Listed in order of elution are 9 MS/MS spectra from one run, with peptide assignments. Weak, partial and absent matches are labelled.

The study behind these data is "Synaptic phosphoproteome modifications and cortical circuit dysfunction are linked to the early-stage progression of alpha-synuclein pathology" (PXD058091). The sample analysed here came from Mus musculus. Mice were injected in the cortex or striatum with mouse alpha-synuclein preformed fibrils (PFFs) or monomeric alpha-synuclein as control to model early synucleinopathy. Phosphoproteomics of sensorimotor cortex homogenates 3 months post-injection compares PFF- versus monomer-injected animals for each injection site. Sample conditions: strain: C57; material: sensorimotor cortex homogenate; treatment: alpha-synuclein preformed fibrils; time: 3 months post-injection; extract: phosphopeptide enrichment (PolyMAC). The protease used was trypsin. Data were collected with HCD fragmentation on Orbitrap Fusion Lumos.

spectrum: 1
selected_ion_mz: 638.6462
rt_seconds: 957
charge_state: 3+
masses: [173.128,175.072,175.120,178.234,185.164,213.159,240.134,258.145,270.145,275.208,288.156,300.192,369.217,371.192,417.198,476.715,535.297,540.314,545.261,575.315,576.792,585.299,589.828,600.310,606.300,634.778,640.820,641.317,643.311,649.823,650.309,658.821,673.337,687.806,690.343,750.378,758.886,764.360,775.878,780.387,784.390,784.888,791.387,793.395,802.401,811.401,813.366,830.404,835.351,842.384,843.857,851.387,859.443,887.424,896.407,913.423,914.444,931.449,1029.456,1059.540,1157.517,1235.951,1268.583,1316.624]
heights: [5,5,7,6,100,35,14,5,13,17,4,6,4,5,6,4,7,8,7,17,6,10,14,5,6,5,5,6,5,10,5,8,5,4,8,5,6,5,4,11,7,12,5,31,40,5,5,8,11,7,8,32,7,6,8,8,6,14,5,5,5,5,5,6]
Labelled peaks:
- 275.208: y2
- 575.315: y5
- 690.343: y6
- 1157.517: y10
- 764.360: y13 2+
- 851.387: y15 2+
- 213.159: b2
- 300.192: b3
- 830.404: y8-H3PO4
- 931.449: y9-H3PO4
- 1059.540: y10-H3PO4
- 634.778: y11-NH3 2+
- 658.821: y12-H3PO4 2+
- 758.886: y14-H3PO4 2+
- 802.401: y15-H3PO4 2+
- 842.384: y15-H2O 2+
- 369.217: b4-H2O
- 185.164: a2
- 175.072: internal-SS
- 240.134: internal-EK-H2O
- 258.145: internal-EK
- 270.145: internal-ISS-H2O
- 288.156: internal-ISS
- 371.192: internal-IEQ
- 417.198: internal-SSIE
Candidates:
1. VISSIEQKTS[+79.9663]ADGNEKK | 85%
2. VISSIEQKT[+79.9663]SADGNEKK | 10%
Positional isomers that this scan does not fully resolve.
Precursor error: +1.3 ppm
Matched intensity: 57%
Backbone bonds with an ion: 7 of 16
Precursor neutral mass: 1912.917 Da

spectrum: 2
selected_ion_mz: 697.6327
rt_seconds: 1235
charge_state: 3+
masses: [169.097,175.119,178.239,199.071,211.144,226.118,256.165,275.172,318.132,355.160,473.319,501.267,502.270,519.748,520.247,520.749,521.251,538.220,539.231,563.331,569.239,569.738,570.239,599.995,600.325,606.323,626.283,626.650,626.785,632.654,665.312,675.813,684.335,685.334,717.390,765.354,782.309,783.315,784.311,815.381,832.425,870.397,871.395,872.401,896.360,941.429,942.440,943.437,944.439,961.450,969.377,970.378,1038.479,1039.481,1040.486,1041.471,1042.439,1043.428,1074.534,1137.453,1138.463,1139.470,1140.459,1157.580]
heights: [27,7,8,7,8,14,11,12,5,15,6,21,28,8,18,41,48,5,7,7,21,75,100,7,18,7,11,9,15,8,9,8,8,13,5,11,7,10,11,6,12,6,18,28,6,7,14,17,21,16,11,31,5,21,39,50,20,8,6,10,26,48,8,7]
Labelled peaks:
- 175.119: y1
- 473.319: y4
- 717.390: y6
- 832.425: y7
- 961.450: y8
- 1074.534: y9
- 318.132: b3
- 815.381: y7-NH3
- 943.437: y8-H2O
- 944.439: y8-NH3
- 1157.580: y10-H2O
- 199.071: b2-H2O
Candidates:
1. ESTES[+79.9663]SNTTIEDEDVKAR | 35%
2. ESTESS[+79.9663]NTTIEDEDVKAR | 15%
3. ESTESSNTT[+79.9663]IEDEDVKAR | 15%
4. ES[+79.9663]TESSNTTIEDEDVKAR | 10%
5. none of these | 25%
Positional isomers that this scan does not fully resolve.
Precursor neutral mass: 2089.876 Da

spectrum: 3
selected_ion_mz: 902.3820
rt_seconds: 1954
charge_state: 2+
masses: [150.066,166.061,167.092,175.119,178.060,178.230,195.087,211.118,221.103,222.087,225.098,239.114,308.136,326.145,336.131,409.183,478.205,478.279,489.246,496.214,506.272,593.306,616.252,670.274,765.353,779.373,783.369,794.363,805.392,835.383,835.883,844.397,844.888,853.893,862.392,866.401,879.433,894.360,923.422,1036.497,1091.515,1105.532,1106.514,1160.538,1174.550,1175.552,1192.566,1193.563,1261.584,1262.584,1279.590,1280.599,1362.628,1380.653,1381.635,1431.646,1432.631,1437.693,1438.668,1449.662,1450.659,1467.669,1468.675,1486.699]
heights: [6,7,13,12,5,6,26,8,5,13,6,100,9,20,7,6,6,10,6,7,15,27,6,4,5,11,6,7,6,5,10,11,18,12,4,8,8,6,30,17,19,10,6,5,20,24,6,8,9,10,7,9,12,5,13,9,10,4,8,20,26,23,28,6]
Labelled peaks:
- 175.119: y1
- 506.272: y4
- 593.306: y5
- 779.373: y7
- 866.401: y8
- 923.422: y9
- 1036.497: y10
- 239.114: b2
- 326.145: b3
- 489.246: y4-NH3
- 1105.532: y11-H3PO4
- 1192.566: y12-H3PO4
- 1279.590: y13-H3PO4
- 1380.653: y14-H3PO4
- 1467.669: y15-H3PO4
- 221.103: b2-H2O
- 308.136: b3-H2O
- 409.183: b4-H2O
- 496.214: b5-H2O
- 670.274: b7-H3PO4
- 783.369: b8-H3PO4
- 211.118: a2
- 225.098: internal-HS
- 1193.563: y12-H3PO4 isotope
- 1280.599: y13-H3PO4 isotope
- 1468.675: y15-H3PO4 isotope
Candidates:
1. THSTSSS[+79.9663]IGSGESPFSR | 85%
2. THSTSS[+79.9663]SIGSGESPFSR | 10%
3. THSTS[+79.9663]SSIGSGESPFSR | 5%
Positional isomers that this scan does not fully resolve.
Precursor error: +1.2 ppm
Matched intensity: 50%
Backbone bonds with an ion: 9 of 16
Precursor neutral mass: 1802.749 Da

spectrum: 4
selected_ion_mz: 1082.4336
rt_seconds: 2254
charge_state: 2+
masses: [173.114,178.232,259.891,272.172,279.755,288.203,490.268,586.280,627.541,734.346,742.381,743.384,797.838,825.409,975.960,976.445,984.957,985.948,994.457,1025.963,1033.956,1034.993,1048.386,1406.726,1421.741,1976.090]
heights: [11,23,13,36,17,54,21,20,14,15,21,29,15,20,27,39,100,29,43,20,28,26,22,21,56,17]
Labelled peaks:
- 490.268: y4
- 586.280: b5
- 742.381: b6
Candidates:
1. IMGFHRPGS[+79.9663]GS[+79.9663]EEENQTK | 45%
2. IMGFHRPGS[+79.9663]GSEEENQT[+79.9663]K | 5%
3. IMGFHRPGSGS[+79.9663]EEENQT[+79.9663]K | 5%
4. none of these | 45%
Positional isomers that this scan does not fully resolve.
Precursor neutral mass: 2162.853 Da

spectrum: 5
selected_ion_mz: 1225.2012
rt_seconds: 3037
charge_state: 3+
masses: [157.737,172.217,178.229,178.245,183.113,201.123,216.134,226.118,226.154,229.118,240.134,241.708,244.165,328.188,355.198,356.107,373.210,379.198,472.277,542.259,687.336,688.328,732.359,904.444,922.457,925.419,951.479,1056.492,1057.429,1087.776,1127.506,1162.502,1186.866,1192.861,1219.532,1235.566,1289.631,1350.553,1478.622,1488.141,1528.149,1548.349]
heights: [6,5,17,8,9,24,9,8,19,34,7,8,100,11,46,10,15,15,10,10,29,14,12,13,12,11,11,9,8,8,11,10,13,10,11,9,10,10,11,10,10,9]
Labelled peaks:
- 244.165: y2
- 373.210: y3
- 472.277: y4
- 732.359: y6
- 229.118: b2
- 328.188: b3
- 922.457: b8
- 226.154: y2-H2O
- 355.198: y3-H2O
- 1057.429: y18-H3PO4 2+
- 1162.502: y20-H3PO4 2+
- 904.444: b8-H2O
- 1235.566: b11-NH3
- 201.123: a2
- 1219.532: precursor-NH3 3+
- 216.134: internal-SK
- 379.198: internal-YSK
Candidates:
1. EVVSYSKETQTPLATHQS[+79.9663]EEDEEDEEMVEPK | 55%
2. EVVSYSKETQTPLAT[+79.9663]HQSEEDEEDEEMVEPK | 30%
3. none of these | 15%
Positional isomers that this scan does not fully resolve.
Precursor neutral mass: 3672.582 Da

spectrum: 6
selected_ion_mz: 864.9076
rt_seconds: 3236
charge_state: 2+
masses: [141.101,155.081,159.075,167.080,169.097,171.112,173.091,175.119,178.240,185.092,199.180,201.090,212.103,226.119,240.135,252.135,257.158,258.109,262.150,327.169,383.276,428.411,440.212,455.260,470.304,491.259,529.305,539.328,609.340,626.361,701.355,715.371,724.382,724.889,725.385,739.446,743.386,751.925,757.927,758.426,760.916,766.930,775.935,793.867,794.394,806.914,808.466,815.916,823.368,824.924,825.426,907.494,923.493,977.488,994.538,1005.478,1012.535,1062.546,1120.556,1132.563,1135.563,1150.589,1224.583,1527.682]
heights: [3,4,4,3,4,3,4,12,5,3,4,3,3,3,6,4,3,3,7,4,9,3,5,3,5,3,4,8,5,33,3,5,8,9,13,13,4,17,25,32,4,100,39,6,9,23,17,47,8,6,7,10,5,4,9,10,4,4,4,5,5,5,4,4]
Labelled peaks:
- 175.119: y1
- 262.150: y2
- 529.305: y5
- 626.361: y6
- 739.446: y7
- 383.276: b3
- 470.304: b4
- 823.368: b7
- 455.260: y4-NH3
- 609.340: y6-NH3
- 808.466: y8-H3PO4
- 923.493: y9-H3PO4
- 994.538: y10-H3PO4
- 539.328: b5-H3PO4
- 725.385: b7-H3PO4
- 1005.478: b9-H3PO4
- 199.180: a2
- 815.916: precursor-H3PO4 2+
- 252.135: internal-PGP
Candidates:
1. LLRSS[+79.9663]ADS[+79.9663]LPGPISR | 80%
2. LLRS[+79.9663]SADS[+79.9663]LPGPISR | 15%
Positional isomers that this scan does not fully resolve.
Precursor neutral mass: 1727.801 Da

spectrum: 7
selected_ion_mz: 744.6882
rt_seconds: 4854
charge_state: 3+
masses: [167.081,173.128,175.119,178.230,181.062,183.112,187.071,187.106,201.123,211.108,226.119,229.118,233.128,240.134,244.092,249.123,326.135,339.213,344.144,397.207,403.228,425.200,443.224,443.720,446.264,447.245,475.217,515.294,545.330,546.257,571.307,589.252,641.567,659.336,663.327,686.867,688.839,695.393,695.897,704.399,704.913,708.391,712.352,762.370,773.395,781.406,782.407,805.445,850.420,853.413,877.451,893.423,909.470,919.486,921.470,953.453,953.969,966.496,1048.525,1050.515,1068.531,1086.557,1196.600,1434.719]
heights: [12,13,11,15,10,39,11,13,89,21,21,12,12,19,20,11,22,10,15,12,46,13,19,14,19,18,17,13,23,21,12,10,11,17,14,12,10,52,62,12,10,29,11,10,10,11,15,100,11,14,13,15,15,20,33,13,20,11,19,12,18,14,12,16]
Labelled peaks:
- 446.264: y4
- 545.330: y5
- 708.391: y6
- 805.445: y7
- 403.228: y7 2+
- 919.486: y8
- 1048.525: y9
- 229.118: b2
- 344.144: b3
- 1434.719: y13-H3PO4
- 211.108: b2-H2O
- 326.135: b3-H2O
- 425.200: b4-H2O
- 781.406: b7-H2O
- 1086.557: b10-H3PO4
- 201.123: a2
- 475.217: internal-PYVD
- 546.257: internal-PYVDA
- 659.336: internal-PYVDAI
Candidates:
1. EVDVEKVS[+79.9663]AFENPYVDAIK | 99%
Precursor error: +1.3 ppm
Matched intensity: 42%
Backbone bonds with an ion: 8 of 18
Precursor neutral mass: 2231.043 Da

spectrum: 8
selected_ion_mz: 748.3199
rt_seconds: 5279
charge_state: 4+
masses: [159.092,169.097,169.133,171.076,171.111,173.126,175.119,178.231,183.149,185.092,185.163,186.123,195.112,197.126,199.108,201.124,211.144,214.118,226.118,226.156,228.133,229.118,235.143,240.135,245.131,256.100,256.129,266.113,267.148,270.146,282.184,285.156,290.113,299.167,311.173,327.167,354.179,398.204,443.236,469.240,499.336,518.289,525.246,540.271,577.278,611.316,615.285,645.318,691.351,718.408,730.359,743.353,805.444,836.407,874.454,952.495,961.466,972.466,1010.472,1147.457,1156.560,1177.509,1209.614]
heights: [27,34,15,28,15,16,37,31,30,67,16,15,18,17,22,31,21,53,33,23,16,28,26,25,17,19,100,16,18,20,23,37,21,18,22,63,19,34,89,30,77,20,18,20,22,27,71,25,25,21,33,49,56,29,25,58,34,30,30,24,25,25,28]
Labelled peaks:
- 499.336: y4
- 874.454: y7
- 961.466: y8
- 1209.614: y10
- 185.092: b2
- 256.129: b3
- 327.167: b4
- 398.204: b5
- 469.240: b6
- 540.271: b7
- 611.316: b8
- 299.167: y5-NH3 2+
- 228.133: a3
- 214.118: internal-AAA
- 285.156: internal-AAAA
- 159.092: imm(W)
Candidates:
1. [+42.0106]-AAAAAAAAAAGDSDS[+79.9663]WDADTFSMEDPVRK | 45%
2. [+42.0106]-AAAAAAAAAAGDS[+79.9663]DSWDADTFSMEDPVRK | 35%
3. [+42.0106]-AAAAAAAAAAGDSDSWDADT[+79.9663]FSMEDPVRK | 5%
Positional isomers that this scan does not fully resolve.
Precursor neutral mass: 2989.250 Da

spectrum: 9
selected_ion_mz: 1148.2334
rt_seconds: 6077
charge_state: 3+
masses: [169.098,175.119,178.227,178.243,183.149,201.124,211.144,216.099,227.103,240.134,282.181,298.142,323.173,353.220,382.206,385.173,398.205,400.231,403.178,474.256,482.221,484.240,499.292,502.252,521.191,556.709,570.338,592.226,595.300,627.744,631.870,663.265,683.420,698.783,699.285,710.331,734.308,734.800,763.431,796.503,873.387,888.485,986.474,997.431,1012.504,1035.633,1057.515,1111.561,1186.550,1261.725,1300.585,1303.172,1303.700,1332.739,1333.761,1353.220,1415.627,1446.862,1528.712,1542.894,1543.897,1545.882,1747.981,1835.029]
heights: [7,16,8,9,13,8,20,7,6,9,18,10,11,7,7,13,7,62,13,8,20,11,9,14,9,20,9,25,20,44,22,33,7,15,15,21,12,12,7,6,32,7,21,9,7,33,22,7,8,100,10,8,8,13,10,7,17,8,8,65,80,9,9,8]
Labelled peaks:
- 175.119: y1
- 400.231: y4
- 499.292: y5
- 570.338: y6
- 683.420: y7
- 796.503: y8
- 1035.633: y11
- 1261.725: y13
- 1332.739: y14
- 1542.894: y16
- 216.099: b2
- 763.431: y16-NH3 2+
- 398.205: b4-H3PO4
- 240.134: internal-PAA
- 282.181: internal-PLA
- 298.142: internal-APE
- 353.220: internal-PAAL
- 1543.897: y16 isotope
Candidates:
1. TNS[+79.9663]IC[+57.0215]DGAAAAAAAAAAASGFPLAPEPAALLAVPGAR | 55%
2. T[+79.9663]NSIC[+57.0215]DGAAAAAAAAAAASGFPLAPEPAALLAVPGAR | 35%
Positional isomers that this scan does not fully resolve.
Precursor neutral mass: 3441.678 Da